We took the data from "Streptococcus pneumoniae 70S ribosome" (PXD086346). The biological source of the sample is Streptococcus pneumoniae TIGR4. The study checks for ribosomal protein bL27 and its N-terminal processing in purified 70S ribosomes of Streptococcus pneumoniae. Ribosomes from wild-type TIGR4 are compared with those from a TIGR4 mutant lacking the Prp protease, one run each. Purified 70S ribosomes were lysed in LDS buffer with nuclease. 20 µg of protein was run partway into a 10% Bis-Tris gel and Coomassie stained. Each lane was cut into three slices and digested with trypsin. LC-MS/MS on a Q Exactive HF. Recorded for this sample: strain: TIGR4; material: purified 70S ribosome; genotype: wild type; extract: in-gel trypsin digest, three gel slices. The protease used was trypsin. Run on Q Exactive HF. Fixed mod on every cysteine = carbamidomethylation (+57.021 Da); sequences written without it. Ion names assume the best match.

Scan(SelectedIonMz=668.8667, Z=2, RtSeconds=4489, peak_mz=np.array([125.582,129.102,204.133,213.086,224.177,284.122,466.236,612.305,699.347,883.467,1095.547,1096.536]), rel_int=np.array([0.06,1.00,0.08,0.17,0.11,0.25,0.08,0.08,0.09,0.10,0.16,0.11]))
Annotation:
204.133: y2 +GK
699.347: y6
883.467: y8 +AL
1095.547: y10 +PD
129.102: y1-H2O
224.177: b2-H2O
284.122: internal PDA
Candidate peptides:
- KLPDALSFFNGK: 0.90
Modifications: none | Elemental formula: C63H97N15O17 | Share of listed intensity explained: 78% | Bond coverage: 4 of 11 | From protein: PTS system glucose-specific EIICBA component (exp5, P35595) | Species: Streptococcus pneumoniae | Order not fixed by the main ion series: K1-L2, P3-D4, A5-L6, S7-N10, G11-K12